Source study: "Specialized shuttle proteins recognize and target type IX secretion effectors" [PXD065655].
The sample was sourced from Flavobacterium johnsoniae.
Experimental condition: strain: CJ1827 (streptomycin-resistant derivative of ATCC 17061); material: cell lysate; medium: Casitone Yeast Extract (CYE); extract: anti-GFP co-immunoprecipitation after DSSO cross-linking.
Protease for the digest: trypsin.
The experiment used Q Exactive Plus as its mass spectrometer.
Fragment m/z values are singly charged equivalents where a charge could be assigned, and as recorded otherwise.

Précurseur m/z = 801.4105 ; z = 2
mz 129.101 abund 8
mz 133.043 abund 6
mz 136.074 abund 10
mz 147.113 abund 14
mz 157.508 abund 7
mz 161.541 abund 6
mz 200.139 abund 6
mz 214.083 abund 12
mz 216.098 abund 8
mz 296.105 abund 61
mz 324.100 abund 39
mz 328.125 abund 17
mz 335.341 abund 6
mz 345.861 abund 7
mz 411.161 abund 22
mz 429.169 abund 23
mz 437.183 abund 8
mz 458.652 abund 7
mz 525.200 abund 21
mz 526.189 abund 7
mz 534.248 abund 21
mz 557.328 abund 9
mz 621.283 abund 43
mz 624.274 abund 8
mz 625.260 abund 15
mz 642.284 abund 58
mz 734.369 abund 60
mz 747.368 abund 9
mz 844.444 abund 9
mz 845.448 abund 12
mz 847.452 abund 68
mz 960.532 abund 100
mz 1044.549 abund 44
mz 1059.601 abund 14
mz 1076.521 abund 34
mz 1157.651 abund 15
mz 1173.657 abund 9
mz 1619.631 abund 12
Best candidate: (fo)-NANTNVIILSSNGEK
Assignment confidence: 85%
PTMs: formylation on the N-terminus; Theoretical neutral mass: 1600.8057 Da; Cleavages seen: 10 of 14; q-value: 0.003; Measured neutral mass: 1600.806 Da
Marked peaks:
- y9, 960.532
- y8, 847.452
- y7, 734.369
- b6, 642.284
- y6, 621.283
- b4, 429.169
- b4-H2O, 411.161
- b5-H2O, 525.200
- y5, 534.248
- b3, 328.125
- b6-NH3, 625.260
- y10, 1059.601
- y1, 147.113
- b2, 214.083
- y11, 1173.657
- b6-H2O, 624.274
- y1-H2O, 129.101
- int(NT), 216.098
- b5-NH3, 526.189